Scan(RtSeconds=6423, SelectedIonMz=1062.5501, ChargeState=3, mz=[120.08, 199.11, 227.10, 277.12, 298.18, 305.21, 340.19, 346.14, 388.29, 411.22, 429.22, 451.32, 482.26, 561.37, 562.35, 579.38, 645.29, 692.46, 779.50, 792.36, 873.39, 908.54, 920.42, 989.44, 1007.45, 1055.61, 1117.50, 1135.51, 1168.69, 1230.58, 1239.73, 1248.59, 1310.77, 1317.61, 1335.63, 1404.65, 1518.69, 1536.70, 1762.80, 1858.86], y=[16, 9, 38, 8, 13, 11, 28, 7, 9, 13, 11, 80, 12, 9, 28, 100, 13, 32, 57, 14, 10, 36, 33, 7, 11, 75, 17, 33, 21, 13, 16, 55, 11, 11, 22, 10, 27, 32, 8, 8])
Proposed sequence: SPLMSEFQSQISSNPELAAIFESIQK(tmtpro), probability 0.99
Theoretical neutral mass: 3184.6287 Da | Mass error: -0.1 ppm | Intensity explained: 97% | Backbone bonds with an ion: 20 of 25 | Neutral mass: 3184.628 Da | Stretches of unproven order: S1-L3, S5-E6, S13-N14, P15-E16
Assigned peaks:
120.08  imm. F
199.11  internal-PE-CO
227.10  internal-PE
277.12  internal-EF
298.18  b_3
305.21  cleaved tag
340.19  internal-PEL
411.22  internal-PELA
429.22  b_4
451.32  y_1
482.26  internal-PELAA
561.37  y_2-H2O
562.35  y_2-NH3
579.38  y_2
645.29  b_6
692.46  y_3
779.50  y_4
792.36  b_7
908.54  y_5
920.42  b_8
989.44  b_9-H2O
1007.45  b_9
1055.61  y_6
1117.50  b_10-H2O
1135.51  b_10
1168.69  y_7
1230.58  b_11-H2O
1239.73  y_8
1248.59  b_11
1310.77  y_9
1317.61  b_12-H2O
1335.63  b_12
1404.65  b_13-H2O
1518.69  b_14-H2O
1536.70  b_14
1762.80  b_16
1858.86  b_17-NH3

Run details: The sample was taken from Rattus norvegicus. Recorded for this sample: material: hippocampus; time: young adult (8 weeks old at start); tmt mix: ethanol gavage and water gavage rats; fraction: 4. The enzyme used for digestion was trypsin. Data acquired on Q Exactive HF.